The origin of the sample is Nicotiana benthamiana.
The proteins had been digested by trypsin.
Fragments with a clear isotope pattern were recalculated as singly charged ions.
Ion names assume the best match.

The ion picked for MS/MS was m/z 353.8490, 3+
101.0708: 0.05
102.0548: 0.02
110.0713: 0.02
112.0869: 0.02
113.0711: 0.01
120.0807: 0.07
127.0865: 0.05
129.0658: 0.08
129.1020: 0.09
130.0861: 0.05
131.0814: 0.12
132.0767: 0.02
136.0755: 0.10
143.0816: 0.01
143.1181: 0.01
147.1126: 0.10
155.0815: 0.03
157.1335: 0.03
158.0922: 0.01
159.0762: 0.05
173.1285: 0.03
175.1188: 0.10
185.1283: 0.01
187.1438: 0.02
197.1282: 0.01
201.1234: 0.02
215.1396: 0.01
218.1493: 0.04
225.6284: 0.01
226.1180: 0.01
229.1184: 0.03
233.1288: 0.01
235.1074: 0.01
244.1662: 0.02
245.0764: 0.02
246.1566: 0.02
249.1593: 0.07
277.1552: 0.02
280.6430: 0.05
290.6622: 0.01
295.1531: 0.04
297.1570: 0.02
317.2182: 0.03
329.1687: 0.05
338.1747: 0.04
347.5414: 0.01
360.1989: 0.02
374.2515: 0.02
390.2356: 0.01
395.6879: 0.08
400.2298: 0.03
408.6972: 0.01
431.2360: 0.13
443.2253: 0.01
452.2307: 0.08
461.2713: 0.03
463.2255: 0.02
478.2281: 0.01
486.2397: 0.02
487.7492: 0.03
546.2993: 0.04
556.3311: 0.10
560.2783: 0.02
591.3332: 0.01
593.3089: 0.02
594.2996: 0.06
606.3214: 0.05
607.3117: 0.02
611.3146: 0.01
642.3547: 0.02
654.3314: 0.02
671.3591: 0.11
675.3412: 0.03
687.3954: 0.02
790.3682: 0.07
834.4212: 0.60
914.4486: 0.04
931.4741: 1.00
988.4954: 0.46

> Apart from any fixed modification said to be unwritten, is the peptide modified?
No modifications to list.

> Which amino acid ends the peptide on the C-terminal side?
Arginine (R)

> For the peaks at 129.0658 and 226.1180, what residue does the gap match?
The gap equals 97.0522 and corresponds to proline (P), which has a residue mass of 97.0528.

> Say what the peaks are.
101.0708 a2, 112.0869 imm(R-NH3), 127.0865 internal GP-CO, 129.0658 b2, 136.0755 imm(Y), 155.0815 internal GP, 158.0922 y1-NH3, 175.1188 y1, 226.1180 b3, 400.2298 y3, 486.2397 y8-NH3++, 556.3311 y4, 654.3314 y5-NH3, 671.3591 y5, 834.4212 y6, 914.4486 y7-NH3, 931.4741 y7, 988.4954 y8

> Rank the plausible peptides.
AGPYDRPQR
Conf.: 99%

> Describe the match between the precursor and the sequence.
-0.5 ppm, based on a calculated m/z of 353.8492.

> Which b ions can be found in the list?
b2 and b3.

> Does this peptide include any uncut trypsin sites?
It has none.